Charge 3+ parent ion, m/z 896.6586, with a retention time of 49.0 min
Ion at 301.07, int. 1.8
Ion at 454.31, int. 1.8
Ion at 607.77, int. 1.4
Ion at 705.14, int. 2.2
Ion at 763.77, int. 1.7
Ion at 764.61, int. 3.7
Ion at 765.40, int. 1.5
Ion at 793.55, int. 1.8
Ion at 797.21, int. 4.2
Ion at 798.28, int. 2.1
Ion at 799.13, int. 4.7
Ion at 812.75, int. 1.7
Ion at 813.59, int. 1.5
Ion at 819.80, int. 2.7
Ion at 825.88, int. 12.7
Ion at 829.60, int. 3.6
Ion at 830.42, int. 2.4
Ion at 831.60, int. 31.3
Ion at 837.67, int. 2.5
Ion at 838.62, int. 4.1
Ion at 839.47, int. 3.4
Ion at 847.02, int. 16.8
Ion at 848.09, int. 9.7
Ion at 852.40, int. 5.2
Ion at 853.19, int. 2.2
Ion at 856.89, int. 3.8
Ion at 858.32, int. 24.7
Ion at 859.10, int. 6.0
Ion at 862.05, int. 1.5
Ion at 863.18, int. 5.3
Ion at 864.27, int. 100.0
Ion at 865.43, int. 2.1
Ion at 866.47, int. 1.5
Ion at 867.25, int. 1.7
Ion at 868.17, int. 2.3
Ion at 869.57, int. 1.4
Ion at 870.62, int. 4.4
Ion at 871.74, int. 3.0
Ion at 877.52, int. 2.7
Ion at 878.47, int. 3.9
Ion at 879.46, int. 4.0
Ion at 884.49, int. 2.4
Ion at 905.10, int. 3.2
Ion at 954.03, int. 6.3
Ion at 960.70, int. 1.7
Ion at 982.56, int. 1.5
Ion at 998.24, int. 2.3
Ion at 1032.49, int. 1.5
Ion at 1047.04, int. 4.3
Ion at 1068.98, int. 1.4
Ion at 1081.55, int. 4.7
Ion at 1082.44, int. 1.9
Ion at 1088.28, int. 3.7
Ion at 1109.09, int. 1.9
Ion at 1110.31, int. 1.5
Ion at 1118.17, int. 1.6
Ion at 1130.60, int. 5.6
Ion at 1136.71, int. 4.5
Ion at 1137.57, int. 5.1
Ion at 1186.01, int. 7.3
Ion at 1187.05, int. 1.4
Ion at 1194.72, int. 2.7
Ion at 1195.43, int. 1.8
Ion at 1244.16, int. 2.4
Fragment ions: 870.62 is y14++ | 954.03 is y15++ | 1047.04 is y17++ | 1130.60 is y18++ | 1244.16 is y20++ | 905.10 is y15-H3PO4++ | 1081.55 is y18-H3PO4++ | 858.32 is b14-H2O++ | 864.27 is p-H3PO4+++
Call: NSVQS[+79.9663]GES[+79.9663]DS[+79.9663]DEEEESREPPIK
Posterior probability: 50%
Not ruled out: NSVQS[+79.9663]GES[+79.9663]DSDEEEES[+79.9663]REPPIK (35%)
The site of the modification is ambiguous.
Organism: Mus musculus

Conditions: Source species: Mus musculus. The digesting enzyme was trypsin. Note that the data were acquired on LTQ Orbitrap Elite with CID fragmentation. Expect fragment mass errors of up to 0.5 m/z.